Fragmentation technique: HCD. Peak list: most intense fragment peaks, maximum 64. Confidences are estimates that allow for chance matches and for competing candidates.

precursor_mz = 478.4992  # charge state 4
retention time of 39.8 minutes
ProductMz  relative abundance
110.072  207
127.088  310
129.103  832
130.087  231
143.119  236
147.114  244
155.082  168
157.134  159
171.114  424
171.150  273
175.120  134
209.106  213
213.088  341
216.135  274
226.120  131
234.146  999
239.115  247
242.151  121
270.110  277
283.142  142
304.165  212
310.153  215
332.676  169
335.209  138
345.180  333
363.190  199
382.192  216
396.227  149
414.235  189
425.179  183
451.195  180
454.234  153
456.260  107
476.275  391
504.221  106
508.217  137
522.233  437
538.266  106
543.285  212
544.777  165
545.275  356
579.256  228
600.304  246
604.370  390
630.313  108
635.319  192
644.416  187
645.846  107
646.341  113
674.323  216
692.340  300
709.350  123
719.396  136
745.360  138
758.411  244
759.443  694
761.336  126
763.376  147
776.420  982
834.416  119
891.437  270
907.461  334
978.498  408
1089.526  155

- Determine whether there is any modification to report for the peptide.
  No, none to report.

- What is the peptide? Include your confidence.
  IGPDTHAIQAMGDKIESK
Confidence in the match: secure, 99%

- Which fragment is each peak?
  - imm(H), 110.072
- GP-CO internal, 127.088
- y1-H2O, 129.103
- y1-NH3, 130.087
- a2, 143.119
- y1, 147.114
- GP internal, 155.082
- b2, 171.114
- HA internal, 209.106
- PD internal, 213.088
- y2-H2O, 216.135
- y2, 234.146
- TH internal, 239.115
- IQ internal, 242.151
- GPD internal, 270.110
- THA internal, 310.153
- y3-H2O, 345.180
- y3, 363.190
- GDKI internal, 414.235
- DTHA internal, 425.179
- PDTH internal, 451.195
- y8(2+), 454.234
- y4, 476.275
- PDTHA internal, 522.233
- y10-H2O(2+), 544.777
- y5, 604.370
- PDTHAI internal, 635.319
- y12(2+), 645.846
- y12(2+) M+1, 646.341
- b7-H2O, 674.323
- b7, 692.340
- b14-H2O(2+), 709.350
- y6, 719.396
- y7-H2O, 758.411
- y7, 776.420
- y8, 907.461
- y9, 978.498
- y10-NH3, 1089.526

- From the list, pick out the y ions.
  y1, y2, y3, y4, y5, y6, y7, y8, y9 and y12.

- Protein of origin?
  Propionyl-CoA carboxylase alpha chain, mitochondrial (PCCA, P05165), residues 164 to 181.

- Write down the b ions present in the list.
  b2 and b7.

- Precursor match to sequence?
  Theoretical m/z 478.4965; mass error +5.7 ppm.